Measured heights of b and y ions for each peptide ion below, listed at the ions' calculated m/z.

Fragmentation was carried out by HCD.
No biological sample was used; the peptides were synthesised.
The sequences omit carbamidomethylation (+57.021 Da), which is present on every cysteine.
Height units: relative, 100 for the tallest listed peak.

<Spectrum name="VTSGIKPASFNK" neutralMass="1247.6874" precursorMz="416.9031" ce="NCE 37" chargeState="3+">
<mass>131.081 147.113 201.123 261.156 408.224 495.256 566.293 663.346 791.441</mass>
<height>24 39 21 39 13 23 16 100 14</height>
<assignment>"y2(2+)" "y1" "b2" "y2" "y3" "y4" "y5" "y6" "y7"</assignment>
</Spectrum>

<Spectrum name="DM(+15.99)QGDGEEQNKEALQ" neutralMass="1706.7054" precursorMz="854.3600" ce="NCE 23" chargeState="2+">
<mass>147.076 260.160 263.070 331.198 391.128 448.150 460.240 563.177 588.335 620.198 624.743 689.265 702.378 723.329 724.783 749.241 781.325 796.846 830.437 878.283 959.479 1006.342 1088.522 1120.385 1145.543 1248.480 1260.570 1317.592 1377.522 1445.650 1448.559 1561.643</mass>
<height>25 32 19 6 18 9 3 17 8 2 2 27 9 19 100 11 91 5 6 12 11 10 3 8 9 3 4 9 7 2 11 2</height>
<assignment>"y1" "y2" "b2" "y3" "b3" "b4" "y4" "b5" "y5" "b6" "b11(2+)" "b12(2+)" "y6" "y13(2+)" "b13(2+)" "b7" "b14(2+)" "y14(2+)" "y7" "b8" "y8" "b9" "y9" "b10" "y10" "b11" "y11" "y12" "b12" "y13" "b13" "b14"</assignment>
</Spectrum>

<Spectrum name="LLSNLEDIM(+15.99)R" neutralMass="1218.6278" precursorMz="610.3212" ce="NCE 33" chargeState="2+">
<mass>175.119 227.175 322.154 435.238 497.237 550.265 679.308 792.392 906.435 993.467</mass>
<height>47 43 13 17 21 32 61 25 17 100</height>
<assignment>"y1" "b2" "y2" "y3" "y8(2+)" "y4" "y5" "y6" "y7" "y8"</assignment>
</Spectrum>

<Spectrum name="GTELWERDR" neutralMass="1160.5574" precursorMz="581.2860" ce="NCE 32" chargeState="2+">
<mass>159.076 175.119 288.119 290.146 381.188 401.203 437.730 446.247 502.251 552.775 575.290 716.325 761.369 872.426 874.453 987.453</mass>
<height>19 100 36 12 11 12 73 9 21 10 7 2 10 6 5 85</height>
<assignment>"b2" "y1" "b3" "y2" "y5(2+)" "b4" "y6(2+)" "y3" "y7(2+)" "y8(2+)" "y4" "b6" "y5" "b7" "y6" "b8"</assignment>
</Spectrum>

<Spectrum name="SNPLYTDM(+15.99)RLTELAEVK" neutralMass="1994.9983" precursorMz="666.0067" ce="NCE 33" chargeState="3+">
<mass>147.113 202.082 246.181 299.135 375.224 412.219 446.261 559.345 603.332 660.845 711.369 775.880 792.901 849.443 897.969</mass>
<height>69 67 71 10 13 7 12 9 42 9 42 10 100 51 56</height>
<assignment>"y1" "b2" "y2" "b3" "y3" "b4" "y4" "y5" "y10(2+)" "y11(2+)" "y12(2+)" "b13(2+)" "y13(2+)" "y14(2+)" "y15(2+)"</assignment>
</Spectrum>

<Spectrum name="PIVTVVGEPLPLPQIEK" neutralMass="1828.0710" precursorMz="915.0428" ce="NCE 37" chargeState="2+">
<mass>147.113 211.144 276.155 310.213 389.239 411.260 510.329 517.298 609.397 614.351 660.382 727.435 795.461 824.488 937.572 1034.625 1163.667 1220.688 1319.757 1519.873</mass>
<height>5 86 4 39 16 28 10 3 2 100 1 4 1 42 2 21 1 9 6 1</height>
<assignment>"y1" "b2" "y2" "b3" "y3" "b4" "b5" "y4" "b6" "y5" "y12(2+)" "y6" "b8" "y7" "y8" "y9" "y10" "y11" "y12" "y14"</assignment>
</Spectrum>

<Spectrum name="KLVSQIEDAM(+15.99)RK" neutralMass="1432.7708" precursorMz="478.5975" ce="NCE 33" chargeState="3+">
<mass>147.113 225.628 242.186 261.147 278.676 303.214 318.660 341.255 383.182 428.287 439.724 450.249 503.753 521.286 547.269 556.345 596.803 636.313 644.340 653.345 669.429 765.356 798.472 878.440 913.499 1006.499 1093.531 1192.599</mass>
<height>12 4 16 34 2 14 19 30 12 19 20 18 13 65 86 90 72 100 5 37 31 96 2 39 5 6 20 1</height>
<assignment>"y1" "y3(2+)" "b2" "y4(2+)" "b5(2+)" "y2" "y5(2+)" "b3" "y6(2+)" "b4" "y7(2+)" "y3" "y8(2+)" "y4" "y9(2+)" "b5" "y10(2+)" "y5" "b11(2+)" "y11(2+)" "b6" "y6" "b7" "y7" "b8" "y8" "y9" "y10"</assignment>
</Spectrum>

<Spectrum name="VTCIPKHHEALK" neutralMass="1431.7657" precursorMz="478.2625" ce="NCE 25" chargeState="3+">
<mass>147.113 201.123 260.197 299.171 331.234 361.154 367.701 418.726 431.748 460.277 474.238 480.275 487.255 536.817 551.777 587.295 597.336 616.832 643.837 667.356 699.386 734.394 836.445 862.489 959.542 1072.626</mass>
<height>3 19 1 5 2 3 3 1 1 2 1 35 1 14 1 2 3 100 5 97 1 4 1 1 11 1</height>
<assignment>"y1" "b2" "y2" "y5(2+)" "y3" "b3" "y6(2+)" "b7(2+)" "y7(2+)" "y4" "b4" "y8(2+)" "b8(2+)" "y9(2+)" "b9(2+)" "b10(2+)" "y5" "y10(2+)" "b11(2+)" "y11(2+)" "b6" "y6" "b7" "y7" "y8" "y9"</assignment>
</Spectrum>